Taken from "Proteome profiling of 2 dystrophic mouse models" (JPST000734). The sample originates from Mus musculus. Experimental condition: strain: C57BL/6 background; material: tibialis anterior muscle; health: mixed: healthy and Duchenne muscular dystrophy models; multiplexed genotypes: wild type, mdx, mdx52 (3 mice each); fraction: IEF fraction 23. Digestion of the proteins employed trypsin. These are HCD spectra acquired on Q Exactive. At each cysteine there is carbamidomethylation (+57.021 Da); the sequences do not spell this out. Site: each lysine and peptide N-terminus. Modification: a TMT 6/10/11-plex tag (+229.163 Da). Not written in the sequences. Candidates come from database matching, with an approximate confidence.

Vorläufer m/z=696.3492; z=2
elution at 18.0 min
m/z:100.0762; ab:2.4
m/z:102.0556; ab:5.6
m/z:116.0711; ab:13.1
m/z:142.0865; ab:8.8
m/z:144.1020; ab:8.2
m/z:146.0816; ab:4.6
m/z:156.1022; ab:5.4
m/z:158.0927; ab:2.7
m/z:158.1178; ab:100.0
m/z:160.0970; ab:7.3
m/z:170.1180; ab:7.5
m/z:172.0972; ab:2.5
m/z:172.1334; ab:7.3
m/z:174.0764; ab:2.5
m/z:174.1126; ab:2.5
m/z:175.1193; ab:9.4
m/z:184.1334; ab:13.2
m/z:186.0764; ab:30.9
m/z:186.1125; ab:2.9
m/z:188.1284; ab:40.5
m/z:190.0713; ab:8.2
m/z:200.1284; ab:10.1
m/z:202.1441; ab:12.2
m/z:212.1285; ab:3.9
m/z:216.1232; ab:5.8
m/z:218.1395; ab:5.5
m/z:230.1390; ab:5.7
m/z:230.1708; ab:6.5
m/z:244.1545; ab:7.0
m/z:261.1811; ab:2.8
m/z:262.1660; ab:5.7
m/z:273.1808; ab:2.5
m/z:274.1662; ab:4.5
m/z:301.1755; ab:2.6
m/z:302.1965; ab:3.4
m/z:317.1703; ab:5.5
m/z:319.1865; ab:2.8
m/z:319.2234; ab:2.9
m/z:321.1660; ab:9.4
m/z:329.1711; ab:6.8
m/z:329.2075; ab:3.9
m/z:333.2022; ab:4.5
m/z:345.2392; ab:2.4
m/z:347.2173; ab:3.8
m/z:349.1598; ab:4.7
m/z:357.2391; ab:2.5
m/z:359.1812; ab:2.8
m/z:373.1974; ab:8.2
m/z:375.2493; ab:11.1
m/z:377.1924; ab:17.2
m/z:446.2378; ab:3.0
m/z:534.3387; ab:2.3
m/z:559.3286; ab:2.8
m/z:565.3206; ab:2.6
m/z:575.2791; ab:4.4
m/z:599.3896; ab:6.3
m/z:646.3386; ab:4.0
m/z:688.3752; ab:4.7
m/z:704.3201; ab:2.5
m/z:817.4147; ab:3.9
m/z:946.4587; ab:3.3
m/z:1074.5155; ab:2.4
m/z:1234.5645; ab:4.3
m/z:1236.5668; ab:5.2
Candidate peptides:
  SEELERDER (0.90)
Molecular formula: C53[13C]4H95N16[15N]O23
Monoisotopic mass: 1390.6891 Da
Mass error: -3.8 ppm
Bonds covered: 5 of 8
Protein match: Zinc finger CCCH domain-containing protein 13 (Zc3h13, E9Q784)
Position in protein: 712-720
Protein's organism: Mus musculus
Precursor neutral mass: 1390.684 Da
Interpreted peaks: y1 = 175.1193 | tag ion = 230.1708 | imm E = 102.0556 | b4 = 688.3752 | b3 = 575.2791 | b5 = 817.4147 | y7 = 946.4587 | b2 = 446.2378 | y1-NH3 = 158.0927 | y5 = 704.3201